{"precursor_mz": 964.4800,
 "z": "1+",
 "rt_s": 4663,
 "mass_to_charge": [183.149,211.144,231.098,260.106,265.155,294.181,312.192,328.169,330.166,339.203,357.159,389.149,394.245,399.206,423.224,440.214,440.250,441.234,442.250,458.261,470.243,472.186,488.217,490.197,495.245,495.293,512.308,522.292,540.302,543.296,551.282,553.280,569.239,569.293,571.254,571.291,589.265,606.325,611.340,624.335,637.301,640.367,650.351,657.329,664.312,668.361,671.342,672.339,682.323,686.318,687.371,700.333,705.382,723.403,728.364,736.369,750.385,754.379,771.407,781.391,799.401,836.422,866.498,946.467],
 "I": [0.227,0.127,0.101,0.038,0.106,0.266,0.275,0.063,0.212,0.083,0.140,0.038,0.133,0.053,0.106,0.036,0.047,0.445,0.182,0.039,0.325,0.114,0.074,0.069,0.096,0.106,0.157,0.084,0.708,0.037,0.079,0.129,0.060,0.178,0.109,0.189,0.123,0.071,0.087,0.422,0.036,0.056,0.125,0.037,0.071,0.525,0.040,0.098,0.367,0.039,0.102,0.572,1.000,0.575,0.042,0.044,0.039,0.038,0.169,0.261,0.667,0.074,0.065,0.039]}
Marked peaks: b3+ at 260.106, y2+ at 265.155, PIT-H2O internal at 294.181, PIT internal at 312.192, TEV internal at 330.166, b4+ at 357.159, GMPI internal at 399.206, PITE internal at 441.234, a5+ at 442.250, b5+ at 470.243, y4+ at 495.245, PITEV internal at 540.302, a6+ at 543.296, b6-H2O+ at 553.280, b6+ at 571.291, a7+ at 672.339, b7-H2O+ at 682.323, y6-H2O+ at 687.371, b7+ at 700.333, y6+ at 705.382, a8+ at 771.407, b8-H2O+ at 781.391, b8+ at 799.401, y7+ at 836.422, p-H2O+ at 946.467
Possible peptides:
1) AGMPITEVF: 99%
Mass error: -0.9 ppm; Intensity explained: 59%; Backbone bonds with an ion: 7 of 8; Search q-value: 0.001; Neutral mass: 963.473 Da; Order not shown by the fragments: A1-G2

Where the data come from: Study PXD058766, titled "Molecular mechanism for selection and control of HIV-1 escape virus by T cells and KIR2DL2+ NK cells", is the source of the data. Species listed for the study: Homo sapiens and Human immunodeficiency virus 1. Experimental condition: strain: CD4.221-C*12:02; material: B lymphoblastoid cells; treatment: HIV-1 NL4-3 PolV472A infection; genotype: virus Pol V472A mutant; time: 3 days post infection; extract: HLA class I peptides (W6/32 immunoprecipitation); fraction: even fraction pool. Note that the peptides were measured with no protease digestion. Measured on Q Exactive HF.